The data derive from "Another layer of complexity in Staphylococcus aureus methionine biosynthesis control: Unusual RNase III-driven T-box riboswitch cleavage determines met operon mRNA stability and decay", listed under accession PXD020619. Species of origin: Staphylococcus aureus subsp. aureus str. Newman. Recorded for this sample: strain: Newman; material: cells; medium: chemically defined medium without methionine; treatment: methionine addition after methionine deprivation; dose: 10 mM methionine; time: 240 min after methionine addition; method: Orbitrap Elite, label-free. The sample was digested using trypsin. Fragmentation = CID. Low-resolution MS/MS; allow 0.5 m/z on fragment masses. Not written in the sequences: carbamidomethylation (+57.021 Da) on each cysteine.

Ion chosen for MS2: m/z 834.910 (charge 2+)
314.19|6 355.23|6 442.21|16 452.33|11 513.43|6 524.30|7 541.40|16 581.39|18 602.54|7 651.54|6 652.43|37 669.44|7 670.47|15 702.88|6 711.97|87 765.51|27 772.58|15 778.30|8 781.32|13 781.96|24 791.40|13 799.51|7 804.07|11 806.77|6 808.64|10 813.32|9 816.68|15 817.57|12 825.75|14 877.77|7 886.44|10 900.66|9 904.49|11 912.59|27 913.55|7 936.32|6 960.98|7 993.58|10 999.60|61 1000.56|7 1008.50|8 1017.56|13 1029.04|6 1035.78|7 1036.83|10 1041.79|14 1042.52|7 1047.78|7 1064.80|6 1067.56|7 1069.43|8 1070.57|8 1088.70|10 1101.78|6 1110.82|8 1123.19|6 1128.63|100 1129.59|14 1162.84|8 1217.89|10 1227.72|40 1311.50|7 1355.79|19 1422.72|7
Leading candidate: no confident match
Measured neutral mass: 1667.805 Da